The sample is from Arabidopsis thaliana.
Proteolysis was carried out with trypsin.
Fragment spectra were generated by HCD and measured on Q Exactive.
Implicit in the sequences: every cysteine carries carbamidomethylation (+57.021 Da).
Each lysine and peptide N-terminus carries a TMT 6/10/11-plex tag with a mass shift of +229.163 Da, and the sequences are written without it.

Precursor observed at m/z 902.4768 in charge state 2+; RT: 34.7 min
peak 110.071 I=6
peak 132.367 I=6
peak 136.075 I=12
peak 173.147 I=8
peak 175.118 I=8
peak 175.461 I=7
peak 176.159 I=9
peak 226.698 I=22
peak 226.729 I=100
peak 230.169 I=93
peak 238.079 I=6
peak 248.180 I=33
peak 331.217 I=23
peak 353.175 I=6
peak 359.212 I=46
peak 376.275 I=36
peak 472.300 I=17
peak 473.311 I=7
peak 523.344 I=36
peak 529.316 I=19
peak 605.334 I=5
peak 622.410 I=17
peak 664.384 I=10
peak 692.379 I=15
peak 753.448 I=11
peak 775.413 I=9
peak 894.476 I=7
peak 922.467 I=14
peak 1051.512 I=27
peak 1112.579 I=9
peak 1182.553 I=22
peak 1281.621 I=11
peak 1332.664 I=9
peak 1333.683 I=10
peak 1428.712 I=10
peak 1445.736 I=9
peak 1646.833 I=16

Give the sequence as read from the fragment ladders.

At charge 2+, a precursor m/z of 902.4768 gives a neutral mass of 1802.939 Da.

y series, C-terminal end first, starting from the mass of water plus a proton (19.018):
y1 376.275: +357.257 = K(+229.16)
y2 523.344: +147.069 = F
y3 622.410: +99.066 = V
y4 753.448: +131.038 = M
y? 1112.579: +359.131 = a stretch that the mass alone does not identify
y? 1332.664: +220.085 = a gap that may be G + Y (this step gives no order)
y? 1445.736: +113.072 = L/I
From: last y ion; to: whole peptide (MH+); difference: 358.21 = E with the terminal +229.16

b ladder as read from the N-terminus, with a proton (1.007) as the base:
b1 359.212: +358.205 = E with the terminal +229.16
b2 472.300: +113.088 = L/I
b3 529.316: +57.016 = G
b4 692.379: +163.063 = Y
b6 922.467: +230.088 = a gap that may be E + T (this step gives no order)
b7 1051.512: +129.045 = E
b8 1182.553: +131.041 = M
b9 1281.621: +99.068 = V
Beyond the last b ion, up to the whole peptide (MH+, less water): 504.31 = a gap that may be F + K(+229.16) (this step gives no order)

What the steps support is ELGY[gap 230.088]EMVFK; they leave the rest open. Any L could be I.

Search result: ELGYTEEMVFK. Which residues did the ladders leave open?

TE weighs 230.090, for the gap of 230.088.
Peptide mass: 1802.953 Da (calculated).

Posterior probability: 0.99
Annotation: 230.169 is whole tag; 359.212 is b1; 376.275 is y1; 523.344 is y2; 1051.512 is b7; 331.217 is a1; 1182.553 is b8; 529.316 is b3; 472.300 is b2; 622.410 is y3; 692.379 is b4; 922.467 is b6; 136.075 is imm. Y; 1281.621 is b9; 753.448 is y4; 1333.683 is y9 13C; 664.384 is a4; 775.413 is b5-H2O; 1445.736 is y10; 1112.579 is y7; 1332.664 is y9; 894.476 is a6; 473.311 is b2 13C